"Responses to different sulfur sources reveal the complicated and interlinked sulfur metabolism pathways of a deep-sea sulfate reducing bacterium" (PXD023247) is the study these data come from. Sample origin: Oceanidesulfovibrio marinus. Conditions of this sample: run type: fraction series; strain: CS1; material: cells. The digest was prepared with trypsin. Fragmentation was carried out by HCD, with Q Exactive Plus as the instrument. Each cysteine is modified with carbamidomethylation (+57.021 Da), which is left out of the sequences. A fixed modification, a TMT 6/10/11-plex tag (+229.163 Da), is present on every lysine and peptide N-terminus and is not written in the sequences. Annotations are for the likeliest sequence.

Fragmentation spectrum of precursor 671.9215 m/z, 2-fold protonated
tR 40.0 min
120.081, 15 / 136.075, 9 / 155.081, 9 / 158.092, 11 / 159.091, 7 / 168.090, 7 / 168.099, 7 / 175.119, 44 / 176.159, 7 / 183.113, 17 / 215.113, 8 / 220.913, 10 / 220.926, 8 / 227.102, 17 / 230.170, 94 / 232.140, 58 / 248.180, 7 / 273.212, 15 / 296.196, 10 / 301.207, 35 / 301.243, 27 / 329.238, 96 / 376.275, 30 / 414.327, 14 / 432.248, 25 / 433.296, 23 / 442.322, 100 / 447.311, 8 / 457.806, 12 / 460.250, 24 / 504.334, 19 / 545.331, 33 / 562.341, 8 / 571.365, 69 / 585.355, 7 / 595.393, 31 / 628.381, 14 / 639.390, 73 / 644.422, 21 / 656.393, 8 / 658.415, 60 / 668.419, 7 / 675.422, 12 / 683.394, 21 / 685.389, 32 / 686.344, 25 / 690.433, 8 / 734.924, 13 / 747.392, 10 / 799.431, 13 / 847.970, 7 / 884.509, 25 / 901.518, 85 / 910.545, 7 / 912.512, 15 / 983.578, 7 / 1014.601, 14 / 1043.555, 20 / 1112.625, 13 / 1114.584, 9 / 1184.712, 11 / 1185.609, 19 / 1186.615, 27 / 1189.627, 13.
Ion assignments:
376.275  y1+ +K
433.296  y2+ +G
562.341  y3+ +E
675.422  y4+ +L
901.518  y6+ +PE
1014.601  y7+ +I
329.238  b1+ +V
442.322  b2+ +I
668.419  b4+ +PE
910.545  b6+ +LE
301.243  a1+
414.327  a2+
230.170  whole tag
Leading candidate: VIPELEGK (99%)
Mods: only the fixed ones
Calculated mass: 1341.8273 Da
Matched intensity: 34%
Protein match: Glyceraldehyde-3-phosphate dehydrogenase (gap, A0A6P1ZHM0)
Position in protein: 217-224
Termini: one end was not made by the enzyme
Order not shown by the fragments: P3-E4